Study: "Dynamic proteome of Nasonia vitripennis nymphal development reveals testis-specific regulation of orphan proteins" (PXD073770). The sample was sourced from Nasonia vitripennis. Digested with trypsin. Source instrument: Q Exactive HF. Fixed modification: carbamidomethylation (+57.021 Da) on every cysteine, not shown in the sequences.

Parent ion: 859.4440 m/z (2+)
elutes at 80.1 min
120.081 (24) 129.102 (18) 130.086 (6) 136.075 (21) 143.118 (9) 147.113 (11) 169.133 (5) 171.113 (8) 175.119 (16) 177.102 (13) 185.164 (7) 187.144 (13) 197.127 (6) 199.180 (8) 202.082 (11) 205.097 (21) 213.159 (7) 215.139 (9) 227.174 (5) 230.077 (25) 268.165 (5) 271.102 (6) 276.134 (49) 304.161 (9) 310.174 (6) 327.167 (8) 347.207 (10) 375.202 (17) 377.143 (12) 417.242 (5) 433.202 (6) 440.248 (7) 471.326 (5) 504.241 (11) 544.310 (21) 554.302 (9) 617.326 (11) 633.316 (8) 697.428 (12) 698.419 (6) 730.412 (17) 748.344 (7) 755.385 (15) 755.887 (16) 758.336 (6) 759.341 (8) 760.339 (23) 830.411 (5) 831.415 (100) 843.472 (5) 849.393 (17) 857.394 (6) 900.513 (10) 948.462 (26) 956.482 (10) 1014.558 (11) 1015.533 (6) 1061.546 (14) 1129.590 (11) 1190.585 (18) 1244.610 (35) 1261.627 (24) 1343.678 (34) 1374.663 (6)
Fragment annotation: y1 (175.119); y2 (304.161); y3 (433.202); y4 (504.241); y5 (617.326); y6 (730.412); y8 (900.513); y9 (1014.558); y10 (1129.590); y11 (1244.610); y12 (1343.678); b2 (205.097); b3 (276.134); b4 (375.202); a2 (177.102); a4 (347.207); F immonium (120.081)
Proposed sequence: GFAVVDDNGILLAEER
Est. probability: 99%
Mods: none
Calculated mass: 1716.8683 Da
Cleavages seen: 13 of 15
Protein: CHK kinase-like domain-containing protein (100123381, A0A7M7ITC5)
Location: 167-182
Stretches of unproven order: G1-F2, G9-I10
Probable second peptide in the scan: AATTLAEIVTDTDLER, 2+, precursor 859.94. Ions: y3 (417.242); y5 (633.316); y6 (748.344); y7 (849.393); y8 (948.462); y9 (1061.546); y10 (1190.585); y11 (1261.627)